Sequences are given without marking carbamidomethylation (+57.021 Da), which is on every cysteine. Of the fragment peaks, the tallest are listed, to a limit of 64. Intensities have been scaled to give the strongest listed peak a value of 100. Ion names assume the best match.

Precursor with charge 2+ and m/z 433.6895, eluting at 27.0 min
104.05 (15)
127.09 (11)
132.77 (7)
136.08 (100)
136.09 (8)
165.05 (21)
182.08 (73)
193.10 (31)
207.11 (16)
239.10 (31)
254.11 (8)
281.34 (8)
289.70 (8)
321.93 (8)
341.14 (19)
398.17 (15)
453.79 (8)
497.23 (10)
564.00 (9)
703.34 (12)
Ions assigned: 182.08 -> y1+ +Y; 239.10 -> y2+ +G; 398.17 -> b4+; 497.23 -> b5+ +V; 127.09 -> a2+; 341.14 -> PQD internal; 104.05 -> Imm-M; 136.08 -> Imm-Y
Possible sequences:
* GPQDVMGY: 99%
Mods: none
Monoisotopic mass: 865.3640 Da
Mass error: +0.5 ppm
Intensity explained: 66%
Bond coverage: 4 of 7
Observed mass: 865.364 Da

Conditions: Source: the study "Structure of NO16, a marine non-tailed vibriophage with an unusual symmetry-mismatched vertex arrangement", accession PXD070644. The study covers Vibrio anguillarum and Elsinorevirus NO16. Protease: trypsin. Instrument: Orbitrap Exploris 240 (fragmentation by HCD).